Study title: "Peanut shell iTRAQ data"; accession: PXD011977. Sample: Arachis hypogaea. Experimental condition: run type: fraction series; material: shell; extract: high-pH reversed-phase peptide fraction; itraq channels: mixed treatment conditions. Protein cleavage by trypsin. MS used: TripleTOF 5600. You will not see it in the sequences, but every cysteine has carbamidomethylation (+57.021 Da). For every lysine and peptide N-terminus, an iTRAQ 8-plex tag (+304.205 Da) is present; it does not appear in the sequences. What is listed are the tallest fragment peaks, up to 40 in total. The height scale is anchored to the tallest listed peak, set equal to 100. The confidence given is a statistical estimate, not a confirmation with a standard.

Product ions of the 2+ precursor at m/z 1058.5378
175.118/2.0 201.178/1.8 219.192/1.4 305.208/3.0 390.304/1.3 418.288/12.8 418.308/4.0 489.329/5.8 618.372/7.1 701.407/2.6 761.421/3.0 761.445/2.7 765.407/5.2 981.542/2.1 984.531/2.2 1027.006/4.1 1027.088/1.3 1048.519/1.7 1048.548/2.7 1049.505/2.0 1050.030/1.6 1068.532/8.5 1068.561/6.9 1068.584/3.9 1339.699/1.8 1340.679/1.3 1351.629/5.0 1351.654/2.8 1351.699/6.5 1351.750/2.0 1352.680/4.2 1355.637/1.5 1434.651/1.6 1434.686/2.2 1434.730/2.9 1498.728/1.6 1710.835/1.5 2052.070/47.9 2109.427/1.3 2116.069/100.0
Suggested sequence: LAEM(+15.99)PADSGYPAYLAAR (90%)
Modifications: oxidation on M4; Calculated mass: 2115.0613 Da; Precursor error: -0.1 ppm; Bond coverage: 7 of 16; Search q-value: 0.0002; Protein match: V-type proton ATPase catalytic subunit A (Ahy_A04g021649, A0A445DLJ6); Protein's organism: Arachis hypogaea; Order not fixed by the main ion series: P5-D7, S8-Y10, P11-A16
Annotated peaks: 175.118: y1; 305.208: tag ion; 390.304: a1; 418.288: b1; 489.329: b2; 618.372: b3; 701.407: b4-CH4SO; 761.421: y7; 765.407: b4; 1048.519: b7; 1050.030: parent-NH3²⁺; 1068.532: y10; 1351.654: y13; 1355.637: b10; 1434.686: b11-H2O; 2116.069: parent